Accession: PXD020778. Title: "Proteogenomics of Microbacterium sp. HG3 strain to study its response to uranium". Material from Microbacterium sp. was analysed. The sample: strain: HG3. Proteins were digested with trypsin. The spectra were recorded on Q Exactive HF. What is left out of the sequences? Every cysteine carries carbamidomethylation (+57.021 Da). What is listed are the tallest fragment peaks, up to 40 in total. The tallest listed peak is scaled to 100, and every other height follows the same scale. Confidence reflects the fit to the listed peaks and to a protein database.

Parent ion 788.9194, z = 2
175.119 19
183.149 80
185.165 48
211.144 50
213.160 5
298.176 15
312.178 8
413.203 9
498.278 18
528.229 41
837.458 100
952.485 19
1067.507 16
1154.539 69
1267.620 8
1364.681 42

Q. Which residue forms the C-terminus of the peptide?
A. R, arginine.

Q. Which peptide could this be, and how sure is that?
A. VIPLSDDPIESVHR - confident, 99%

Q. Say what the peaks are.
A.
| m/z | ion |
|---|---|
| 175.119 | y1 |
| 312.178 | y2 |
| 498.278 | y4 |
| 837.458 | y7 |
| 952.485 | y8 |
| 1067.507 | y9 |
| 1154.539 | y10 |
| 1267.620 | y11 |
| 1364.681 | y12 |
| 213.160 | b2 |
| 185.165 | a2 |
| 183.149 | int IP-CO |
| 211.144 | int IP |
| 298.176 | int PLS |
| 413.203 | int PLSD |
| 528.229 | int PLSDD |

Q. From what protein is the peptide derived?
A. Arginine--tRNA ligase (argS, A0AAJ5SH36, Microbacterium maritypicum), residues 513 to 526.

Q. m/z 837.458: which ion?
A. Ion: y7. m/z: 837.458. Corresponds to the last 7 residues (PIESVHR), charge 1+.